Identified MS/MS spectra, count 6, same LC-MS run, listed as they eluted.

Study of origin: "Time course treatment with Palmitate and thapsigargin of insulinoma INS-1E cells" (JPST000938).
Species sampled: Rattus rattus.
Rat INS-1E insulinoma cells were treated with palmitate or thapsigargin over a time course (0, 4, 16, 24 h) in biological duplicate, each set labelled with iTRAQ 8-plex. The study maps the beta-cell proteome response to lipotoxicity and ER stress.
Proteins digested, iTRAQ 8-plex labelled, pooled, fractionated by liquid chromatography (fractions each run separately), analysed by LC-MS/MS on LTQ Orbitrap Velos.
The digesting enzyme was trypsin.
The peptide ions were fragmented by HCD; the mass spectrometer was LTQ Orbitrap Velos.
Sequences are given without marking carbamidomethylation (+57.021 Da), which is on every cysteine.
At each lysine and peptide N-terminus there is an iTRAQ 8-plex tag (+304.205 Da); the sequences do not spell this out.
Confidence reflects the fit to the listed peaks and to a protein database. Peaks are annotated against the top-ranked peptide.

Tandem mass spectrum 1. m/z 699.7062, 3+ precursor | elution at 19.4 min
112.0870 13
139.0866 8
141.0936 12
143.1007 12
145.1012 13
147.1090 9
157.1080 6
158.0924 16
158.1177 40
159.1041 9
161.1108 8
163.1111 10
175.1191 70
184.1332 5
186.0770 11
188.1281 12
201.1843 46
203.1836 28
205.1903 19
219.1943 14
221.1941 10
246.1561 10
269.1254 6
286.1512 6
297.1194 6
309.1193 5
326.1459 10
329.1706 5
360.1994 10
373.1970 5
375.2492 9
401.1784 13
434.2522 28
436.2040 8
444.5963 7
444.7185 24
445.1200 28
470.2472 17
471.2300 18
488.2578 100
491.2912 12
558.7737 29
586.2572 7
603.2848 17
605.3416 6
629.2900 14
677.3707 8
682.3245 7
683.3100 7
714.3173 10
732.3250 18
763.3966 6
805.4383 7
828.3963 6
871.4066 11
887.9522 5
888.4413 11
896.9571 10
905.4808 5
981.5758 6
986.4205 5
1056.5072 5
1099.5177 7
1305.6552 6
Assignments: 175.12 is y1 +R; 360.20 is y3 +GQ; 488.26 is y4 +Q; 603.28 is y5 +D; 732.33 is y6 +E; 888.44 is y7 +R; 444.72 is y7^2+; 558.77 is y9^2+ +LD; 434.25 is b1 +E; 981.58 is b3 +KD; 491.29 is b3^2+; 605.34 is b5^2+ +LD; 805.44 is b8^2+ +RED; 157.11 is y1-H2O; 158.09 is y1-NH3; 286.15 is y2-NH3; 470.25 is y4-H2O; 471.23 is y4-NH3; 586.26 is y5-NH3; 714.32 is y6-H2O; 871.41 is y7-NH3; 436.20 is y7-NH3^2+; 986.42 is y8-NH3; 1099.52 is y9-NH3; 401.18 is int DRE; 112.09 is imm(R-NH3)
Shortlist: {"EKDLDREDQGQR": "very strong, 99%"}
Precursor mass error: -5.0 ppm

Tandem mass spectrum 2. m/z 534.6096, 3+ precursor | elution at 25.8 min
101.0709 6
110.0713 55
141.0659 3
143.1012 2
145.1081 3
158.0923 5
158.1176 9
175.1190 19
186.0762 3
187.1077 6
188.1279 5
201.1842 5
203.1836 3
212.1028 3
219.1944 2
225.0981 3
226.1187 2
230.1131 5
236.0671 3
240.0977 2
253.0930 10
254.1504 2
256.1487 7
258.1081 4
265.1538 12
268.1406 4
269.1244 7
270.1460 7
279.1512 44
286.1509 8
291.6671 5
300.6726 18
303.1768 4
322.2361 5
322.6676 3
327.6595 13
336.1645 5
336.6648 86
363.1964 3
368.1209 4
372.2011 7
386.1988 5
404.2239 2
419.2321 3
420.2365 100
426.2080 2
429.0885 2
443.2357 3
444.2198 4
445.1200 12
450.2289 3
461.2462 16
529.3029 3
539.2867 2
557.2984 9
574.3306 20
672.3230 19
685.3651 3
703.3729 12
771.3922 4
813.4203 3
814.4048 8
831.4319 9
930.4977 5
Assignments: 175.12 is y1 +R; 303.18 is y2 +Q; 404.22 is y3 +T; 461.25 is y4 +G; 574.33 is y5 +L; 703.37 is y6 +E; 831.43 is y7 +Q; 930.50 is y8 +V; 420.24 is b1 +D; 557.30 is b2 +H; 279.15 is b2^2+; 672.32 is b3 +D; 336.66 is b3^2+; 771.39 is b4 +V; 386.20 is b4^2+; 450.23 is b5^2+ +Q; 158.09 is y1-NH3; 286.15 is y2-NH3; 443.24 is y4-H2O; 444.22 is y4-NH3; 685.37 is y6-H2O; 813.42 is y7-H2O; 814.40 is y7-NH3; 539.29 is b2-H2O; 270.15 is b2-H2O^2+; 327.66 is b3-H2O^2+; 529.30 is a2; 212.10 is int TQ-H2O; 225.10 is int HD-CO; 230.11 is int TQ; 240.10 is int QE-H2O; 253.09 is int HD; 258.11 is int QE; 101.07 is imm(Q); 110.07 is imm(H)
Shortlist: {"DHDVQELGTQR": "very strong, 99%"}
Precursor mass error: -2.6 ppm
From protein: Ribonuclease P protein subunit p29 (Pop4, Q5M882)
Residues: 16-26

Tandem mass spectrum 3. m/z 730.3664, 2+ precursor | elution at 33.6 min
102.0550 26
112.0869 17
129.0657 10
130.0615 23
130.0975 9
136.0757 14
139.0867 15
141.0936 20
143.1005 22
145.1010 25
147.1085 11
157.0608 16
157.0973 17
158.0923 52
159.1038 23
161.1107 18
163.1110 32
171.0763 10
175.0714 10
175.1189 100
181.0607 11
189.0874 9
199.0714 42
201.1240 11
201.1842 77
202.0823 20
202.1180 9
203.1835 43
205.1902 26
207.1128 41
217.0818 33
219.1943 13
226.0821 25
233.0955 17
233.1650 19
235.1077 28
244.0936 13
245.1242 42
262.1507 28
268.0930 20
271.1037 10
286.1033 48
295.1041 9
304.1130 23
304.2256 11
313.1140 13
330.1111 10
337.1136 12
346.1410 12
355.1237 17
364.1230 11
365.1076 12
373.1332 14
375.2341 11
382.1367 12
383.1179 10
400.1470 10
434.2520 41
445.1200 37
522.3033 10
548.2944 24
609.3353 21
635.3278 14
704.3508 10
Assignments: 175.12 is y1 +R; 262.15 is y2 +S; 375.23 is y3 +I; 522.30 is y4 +F; 609.34 is y5 +S; 434.25 is b1 +E; 548.29 is b2 +N; 635.33 is b3 +S; 158.09 is y1-NH3; 245.12 is y2-NH3; 704.35 is b4-H2O; 286.10 is int SSE-H2O; 304.11 is int SSE; 102.06 is imm(E); 112.09 is imm(R-NH3)
Shortlist: {"ENSSESFISR": "very strong, 99%"}
Precursor mass error: -5.1 ppm
From protein: Ankyrin repeat and FYVE domain containing 1 (Ankfy1, A0A8I5Y6Q8)
Residues: 54-63

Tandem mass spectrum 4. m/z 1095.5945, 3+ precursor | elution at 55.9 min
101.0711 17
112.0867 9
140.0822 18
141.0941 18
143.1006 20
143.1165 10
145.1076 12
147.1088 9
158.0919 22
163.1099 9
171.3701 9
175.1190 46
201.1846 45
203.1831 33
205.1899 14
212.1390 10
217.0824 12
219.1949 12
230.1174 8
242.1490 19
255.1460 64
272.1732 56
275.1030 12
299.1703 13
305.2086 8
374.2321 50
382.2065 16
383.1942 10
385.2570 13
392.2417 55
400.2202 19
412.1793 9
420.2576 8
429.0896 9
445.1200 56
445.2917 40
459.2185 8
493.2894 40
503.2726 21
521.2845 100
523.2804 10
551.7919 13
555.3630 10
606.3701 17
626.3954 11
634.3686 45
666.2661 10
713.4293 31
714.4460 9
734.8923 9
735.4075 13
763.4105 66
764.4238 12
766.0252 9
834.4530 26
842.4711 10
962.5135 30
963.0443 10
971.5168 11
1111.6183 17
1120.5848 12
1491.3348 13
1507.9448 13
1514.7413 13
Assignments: 175.12 is y1 +R; 272.17 is y2 +P; 385.26 is y3 +L; 555.36 is y5 +AV; 626.40 is y6 +A; 713.43 is y7 +S; 842.47 is y8 +E; 971.52 is y9 +E; 734.89 is y14^2+; 1111.62 is y21^2+; 392.24 is b1 +S; 521.28 is b2 +E; 634.37 is b3 +L; 763.41 is b4 +E; 834.45 is b5 +A; 962.51 is b6 +Q; 1120.58 is b8 +TG; 158.09 is y1-NH3; 255.15 is y2-NH3; 503.27 is b2-H2O; 493.29 is a2; 606.37 is a3; 217.08 is int ES; 230.12 is int QT; 242.15 is int LQ; 299.17 is int GLQ; 400.22 is int QTGL; 101.07 is imm(Q); 112.09 is imm(R-NH3); 305.21 is tag ion; 764.42 is b4 M+1
Shortlist: {"SELEAQTGLQILQTGVGQREESAAVLPR": "very strong, 99%"}
Precursor mass error: -1.9 ppm
From protein: Receptor-type tyrosine-protein phosphatase-like N (Ptprn, Q63259)
Residues: 543-570

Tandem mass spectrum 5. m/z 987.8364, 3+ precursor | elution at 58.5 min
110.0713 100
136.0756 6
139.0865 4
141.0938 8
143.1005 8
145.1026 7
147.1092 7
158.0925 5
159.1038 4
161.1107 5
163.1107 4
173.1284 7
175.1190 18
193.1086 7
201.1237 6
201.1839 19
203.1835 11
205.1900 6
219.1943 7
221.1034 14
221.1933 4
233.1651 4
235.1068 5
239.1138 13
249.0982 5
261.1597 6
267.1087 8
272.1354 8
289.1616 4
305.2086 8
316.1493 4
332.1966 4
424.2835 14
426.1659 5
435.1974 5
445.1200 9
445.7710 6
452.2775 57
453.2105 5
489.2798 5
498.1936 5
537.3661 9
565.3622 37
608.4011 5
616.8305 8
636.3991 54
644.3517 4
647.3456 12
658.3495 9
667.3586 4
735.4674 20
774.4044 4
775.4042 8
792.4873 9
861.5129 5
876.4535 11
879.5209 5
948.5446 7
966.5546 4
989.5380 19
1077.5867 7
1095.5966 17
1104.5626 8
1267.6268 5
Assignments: 175.12 is y1 +R; 289.16 is y2 +N; 489.28 is y4 +SL; 647.35 is y6 +GT; 775.40 is y7 +Q; 876.45 is y8 +T; 989.54 is y9 +L; 1104.56 is y10 +D; 1267.63 is y11 +Y; 452.28 is b1 +F; 565.36 is b2 +L; 636.40 is b3 +A; 735.47 is b4 +V; 792.49 is b5 +G; 879.52 is b6 +S; 966.55 is b7 +S; 1095.60 is b8 +E; 616.83 is b9^2+ +H; 667.36 is b10^2+ +T; 774.40 is b12^2+ +VD; 158.09 is y1-NH3; 272.14 is y2-NH3; 861.51 is b6-H2O; 948.54 is b7-H2O; 1077.59 is b8-H2O; 658.35 is b10-H2O^2+; 424.28 is a1; 537.37 is a2; 608.40 is a3; 173.13 is int TV-CO; 201.12 is int TV; 221.10 is int HT-H2O; 239.11 is int HT; 249.10 is int EH-H2O; 267.11 is int EH; 316.15 is int TVD; 426.17 is int DFY; 453.21 is int HTVD; 110.07 is imm(H); 136.08 is imm(Y); 305.21 is tag ion
Shortlist: {"FLAVGSSEHTVDFYDLTQGTSLNR": "very strong, 99%"}
Precursor mass error: +1.7 ppm

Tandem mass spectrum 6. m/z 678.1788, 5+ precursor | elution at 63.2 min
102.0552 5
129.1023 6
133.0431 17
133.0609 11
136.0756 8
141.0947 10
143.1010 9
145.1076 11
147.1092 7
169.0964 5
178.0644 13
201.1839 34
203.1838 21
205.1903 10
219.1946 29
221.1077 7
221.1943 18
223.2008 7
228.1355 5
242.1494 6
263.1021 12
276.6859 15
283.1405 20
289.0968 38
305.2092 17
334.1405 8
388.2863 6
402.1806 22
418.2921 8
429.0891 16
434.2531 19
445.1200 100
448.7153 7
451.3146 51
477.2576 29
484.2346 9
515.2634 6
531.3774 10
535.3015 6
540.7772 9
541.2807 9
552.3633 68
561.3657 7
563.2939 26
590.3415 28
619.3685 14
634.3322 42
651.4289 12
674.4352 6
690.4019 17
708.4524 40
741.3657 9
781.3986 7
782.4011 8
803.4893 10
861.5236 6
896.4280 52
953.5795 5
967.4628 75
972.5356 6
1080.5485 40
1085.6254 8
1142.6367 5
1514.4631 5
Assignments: 451.31 is y1 +K; 552.36 is y2 +T; 276.69 is y2^2+; 651.43 is y3 +V; 708.45 is y4 +G; 861.52 is y11^2+; 953.58 is y13^2+ +IA; 434.25 is b1 +E; 563.29 is b2 +E; 634.33 is b3 +A; 781.40 is b4 +F; 896.43 is b5 +D; 967.46 is b6 +A; 1080.55 is b7 +I; 535.30 is a2; 169.10 is int PA; 228.14 is int NI; 242.15 is int QL; 263.10 is int FD; 283.14 is int PAN; 289.10 is int CQ; 334.14 is int AFD; 402.18 is int ICQ; 515.26 is int ICQL; 561.37 is int AGK; 619.37 is int GKE; 690.40 is int AGKE; 102.06 is imm(E); 133.04 is imm(C(cam)); 305.21 is tag ion
Shortlist: {"EEAFDAICQLIAGKEPANIGVTK": "very strong, 99%"}
Precursor mass error: -3.2 ppm
From protein: Tubulin polymerization-promoting protein family member 3 (Tppp3, Q5PPN5)
Residues: 93-115